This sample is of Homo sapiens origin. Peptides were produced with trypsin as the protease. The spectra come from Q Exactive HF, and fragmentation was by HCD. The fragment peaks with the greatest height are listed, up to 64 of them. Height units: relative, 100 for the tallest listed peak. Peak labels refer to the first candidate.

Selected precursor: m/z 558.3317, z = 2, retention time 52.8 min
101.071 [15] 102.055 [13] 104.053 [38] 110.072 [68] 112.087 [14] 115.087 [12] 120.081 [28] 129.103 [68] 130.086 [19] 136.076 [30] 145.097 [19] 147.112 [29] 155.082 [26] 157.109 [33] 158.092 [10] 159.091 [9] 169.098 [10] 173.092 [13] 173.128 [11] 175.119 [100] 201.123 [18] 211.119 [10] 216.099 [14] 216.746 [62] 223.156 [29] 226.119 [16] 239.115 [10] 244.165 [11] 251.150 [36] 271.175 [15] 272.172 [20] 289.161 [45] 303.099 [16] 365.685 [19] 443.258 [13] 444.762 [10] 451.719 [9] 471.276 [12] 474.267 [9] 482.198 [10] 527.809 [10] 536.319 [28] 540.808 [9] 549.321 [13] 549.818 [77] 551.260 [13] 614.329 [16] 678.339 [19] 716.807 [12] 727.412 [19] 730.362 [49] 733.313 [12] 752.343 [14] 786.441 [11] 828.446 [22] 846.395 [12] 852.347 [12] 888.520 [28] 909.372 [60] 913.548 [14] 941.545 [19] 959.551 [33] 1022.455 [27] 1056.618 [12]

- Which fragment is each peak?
  175.12	y1 +R
888.52	y8
444.76	y8++
959.55	y9 +A
614.33	b6
727.41	b7 +L
941.55	b9 +TL
471.28	b9++
157.11	y1-H2O
158.09	y1-NH3
271.18	y2-NH3
211.12	b2-NH3
913.55	a9
549.32	precursor-H2O++
549.82	precursor-NH3++
112.09	immonium R-NH3

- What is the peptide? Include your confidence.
  RAPSTTLTLR
Match probability: 0.99
Other contenders: none close